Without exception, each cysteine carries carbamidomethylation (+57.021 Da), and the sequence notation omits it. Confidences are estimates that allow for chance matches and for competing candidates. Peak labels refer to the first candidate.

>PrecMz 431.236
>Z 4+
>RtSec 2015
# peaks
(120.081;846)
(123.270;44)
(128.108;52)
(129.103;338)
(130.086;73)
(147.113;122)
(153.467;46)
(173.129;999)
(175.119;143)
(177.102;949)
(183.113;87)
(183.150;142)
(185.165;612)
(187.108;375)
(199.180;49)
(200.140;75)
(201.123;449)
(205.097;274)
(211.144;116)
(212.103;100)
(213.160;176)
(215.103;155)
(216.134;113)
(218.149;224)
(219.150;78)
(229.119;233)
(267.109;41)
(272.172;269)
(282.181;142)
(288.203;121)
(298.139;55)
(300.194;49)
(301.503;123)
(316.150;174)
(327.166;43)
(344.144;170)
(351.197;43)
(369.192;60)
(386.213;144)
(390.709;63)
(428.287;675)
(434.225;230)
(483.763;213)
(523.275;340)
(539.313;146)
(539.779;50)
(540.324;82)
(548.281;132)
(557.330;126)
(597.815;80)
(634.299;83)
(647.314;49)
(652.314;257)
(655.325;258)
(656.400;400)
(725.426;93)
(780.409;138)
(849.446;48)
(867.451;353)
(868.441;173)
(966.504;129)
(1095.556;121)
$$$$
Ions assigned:
175.119 → y1
272.172 → y2
386.213 → y3
523.275 → y4
652.314 → y5
780.409 → y6
390.709 → y6(2+)
867.451 → y7
434.225 → y7(2+)
966.504 → y8
483.763 → y8(2+)
1095.556 → y9
548.281 → y9(2+)
597.815 → y10(2+)
655.325 → y11(2+)
213.160 → b2
300.194 → b3
369.192 → y3-NH3
634.299 → y5-H2O
849.446 → y7-H2O
282.181 → b3-H2O
185.165 → a2
298.139 → int(SLD-H2O)
316.150 → int(SLD)
344.144 → int(DVE)
Top candidate: VISLDVEVSKEHNPR (secure)
Mods: none
Molecular formula: C74H124N22O25
Cleavages seen: 13 of 14
Measured neutral mass: 1720.915 Da
Order not shown by the fragments: V1-I2

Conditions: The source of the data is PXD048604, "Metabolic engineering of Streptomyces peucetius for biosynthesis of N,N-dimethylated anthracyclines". The sample was sourced from Streptomyces peucetius subsp. caesius. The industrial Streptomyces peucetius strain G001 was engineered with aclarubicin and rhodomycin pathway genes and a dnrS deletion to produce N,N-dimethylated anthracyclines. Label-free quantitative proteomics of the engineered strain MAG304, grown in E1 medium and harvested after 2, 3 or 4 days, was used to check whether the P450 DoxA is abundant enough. Digestion enzyme: trypsin. Instrument = Q Exactive HF; fragmentation = HCD.